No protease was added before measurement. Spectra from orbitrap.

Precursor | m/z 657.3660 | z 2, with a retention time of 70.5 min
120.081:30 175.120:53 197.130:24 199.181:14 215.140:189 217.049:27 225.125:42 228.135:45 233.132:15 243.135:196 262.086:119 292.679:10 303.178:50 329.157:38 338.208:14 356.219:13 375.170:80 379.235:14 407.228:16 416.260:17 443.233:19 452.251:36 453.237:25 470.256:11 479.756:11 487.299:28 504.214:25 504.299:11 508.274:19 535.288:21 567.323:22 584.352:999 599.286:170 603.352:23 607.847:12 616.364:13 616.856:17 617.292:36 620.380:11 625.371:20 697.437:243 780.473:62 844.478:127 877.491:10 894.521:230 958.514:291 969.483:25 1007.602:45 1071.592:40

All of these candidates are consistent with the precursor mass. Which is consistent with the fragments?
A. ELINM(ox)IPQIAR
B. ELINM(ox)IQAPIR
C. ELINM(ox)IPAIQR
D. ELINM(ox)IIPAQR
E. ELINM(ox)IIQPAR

C

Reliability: 0.99
Labelled peaks: 175.12 = y(1); 303.18 = y(2); 416.26 = y(3); 487.30 = y(4); 584.35 = y(5); 292.68 = y(5)^2+; 697.44 = y(6); 844.48 = y(7); 958.51 = y(8); 479.76 = y(8)^2+; 1071.59 = y(9); 243.14 = b(2); 356.22 = b(3); 470.26 = b(4); 617.29 = b(5); 567.32 = y(5)-NH3; 780.47 = y(7)-CH4SO; 894.52 = y(8)-CH4SO; 1007.60 = y(9)-CH4SO; 225.13 = b(2)-H2O; 338.21 = b(3)-H2O; 452.25 = b(4)-H2O; 453.24 = b(4)-NH3; 599.29 = b(5)-H2O; 215.14 = a(2); 625.37 = prec-CH4SO^2+; 228.14 = int. IN; 262.09 = int. NM(ox); 375.17 = int. INM(ox)